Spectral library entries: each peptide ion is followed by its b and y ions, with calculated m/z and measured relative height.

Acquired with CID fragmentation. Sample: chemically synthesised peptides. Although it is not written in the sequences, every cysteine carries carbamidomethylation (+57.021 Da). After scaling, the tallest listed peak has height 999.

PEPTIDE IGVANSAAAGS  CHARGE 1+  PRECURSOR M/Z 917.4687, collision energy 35
341.22 11 b4
455.26 101 b5
463.21 11 y6
542.29 45 b6
577.26 146 y7
613.33 168 b7
648.29 123 y8
684.37 359 b8
747.36 45 y9
755.40 786 b9
804.38 34 y10
812.43 999 b10

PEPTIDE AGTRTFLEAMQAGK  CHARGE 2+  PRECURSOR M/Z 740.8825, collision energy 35
275.17 327 y3
367.68 36 y7 2+
374.21 36 b7 2+
386.21 327 b4
403.23 182 y4
424.22 54 y8 2+
438.73 73 b8 2+
474.25 218 b9 2+
487.26 91 b5
497.75 73 y9 2+
534.27 309 y5
539.77 109 b10 2+
548.28 36 y10 2+
603.80 54 b11 2+
605.31 708 y6
626.33 145 y11 2+
634.33 218 b6
639.32 236 b12 2+
667.83 182 b13 2+
676.85 254 y12 2+
705.36 182 y13 2+
734.35 182 y7
747.41 164 b7
847.43 182 y8
876.46 999 b8
947.49 763 b9
994.50 109 y9
1078.54 799 b10
1095.55 182 y10
1206.59 781 b11
1277.63 763 b12
1334.65 309 b13
1352.70 164 y12

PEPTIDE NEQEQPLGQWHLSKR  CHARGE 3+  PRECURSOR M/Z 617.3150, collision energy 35
244.09 100 b2
372.15 110 b3
390.25 20 y3
413.74 20 y6 2+
477.77 20 y7 2+
501.19 100 b4
503.33 40 y4
506.28 110 y8 2+
562.82 20 y9 2+
611.35 699 y10 2+
629.25 40 b5
640.39 10 y5
675.38 270 y11 2+
730.85 100 b12 2+
739.90 300 y12 2+
774.37 30 b13 2+
803.93 999 y13 2+
826.47 30 y6
839.39 20 b7
868.45 20 y14 2+
1024.47 20 b9

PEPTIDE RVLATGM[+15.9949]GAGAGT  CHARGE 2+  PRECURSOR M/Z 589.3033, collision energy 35
369.26 23 b3
440.30 23 b4
465.74 68 b10 2+
501.26 136 b11 2+
529.77 659 b12 2+
541.35 45 b5
580.24 999 y7
637.26 23 y8
738.31 23 y9
745.40 45 b7
809.35 23 y10
873.46 68 b9
930.48 91 b10
1001.52 45 b11

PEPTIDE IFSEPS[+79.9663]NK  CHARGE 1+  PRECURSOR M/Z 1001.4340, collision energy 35
348.19 40 b3
428.15 120 y3
574.29 999 b5
741.28 290 y6
855.33 70 b7
888.35 30 y7